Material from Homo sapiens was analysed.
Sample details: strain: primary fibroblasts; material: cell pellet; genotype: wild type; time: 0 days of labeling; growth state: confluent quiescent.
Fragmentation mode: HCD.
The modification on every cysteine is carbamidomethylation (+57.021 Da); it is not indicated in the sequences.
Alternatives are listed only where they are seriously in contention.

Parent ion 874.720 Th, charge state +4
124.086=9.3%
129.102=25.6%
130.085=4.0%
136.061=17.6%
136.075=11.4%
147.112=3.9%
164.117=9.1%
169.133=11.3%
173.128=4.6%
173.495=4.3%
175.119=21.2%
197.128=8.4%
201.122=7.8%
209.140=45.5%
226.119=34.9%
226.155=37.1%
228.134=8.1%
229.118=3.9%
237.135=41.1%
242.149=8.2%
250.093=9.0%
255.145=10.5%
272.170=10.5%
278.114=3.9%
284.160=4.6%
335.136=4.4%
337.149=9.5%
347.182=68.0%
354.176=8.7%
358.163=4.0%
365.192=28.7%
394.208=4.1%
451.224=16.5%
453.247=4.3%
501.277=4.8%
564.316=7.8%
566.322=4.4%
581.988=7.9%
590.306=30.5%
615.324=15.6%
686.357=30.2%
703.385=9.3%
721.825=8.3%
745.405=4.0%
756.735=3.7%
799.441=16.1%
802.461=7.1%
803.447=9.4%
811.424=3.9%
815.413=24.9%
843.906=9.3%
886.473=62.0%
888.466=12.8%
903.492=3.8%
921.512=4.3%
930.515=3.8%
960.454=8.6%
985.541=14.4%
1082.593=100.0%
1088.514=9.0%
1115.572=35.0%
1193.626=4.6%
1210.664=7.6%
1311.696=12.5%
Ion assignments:
  175.119 y1
  272.170 y2
  501.277 y4
  615.324 y5
  686.357 y6
  799.441 y7
  886.473 y8
  985.541 y9
  1082.593 y10
  1210.664 y11
  1311.696 y12
  237.135 b2
  365.192 b3
  590.306 b5
  815.413 b7
  803.447 b14(2+)
  921.512 b16(2+)
  255.145 y2-17
  1193.626 y11-17
  347.182 b3-18
  209.140 a2
  169.133 internal PV-28
  173.128 internal SL-28
  197.128 internal PV
  201.122 internal SL
  226.119 internal QP
  226.155 internal PK
  228.134 internal VQ
  242.149 internal QL
  284.160 internal PVS
  354.176 internal QPQ
  453.247 internal VQPQ
  703.385 internal PQVQLH
Peptide call: HVQPQPQPKPQVQLHVQSQTQPVSLANTQPR
Posterior probability: 0.99
Other contenders: none in contention
PTMs: none; Elemental formula: C152H247N49O46; Monoisotopic mass: 3494.8495 Da; Matched intensity: 72%; Bonds covered: 17 of 30; Species: Homo sapiens; Observed mass: 3494.851 Da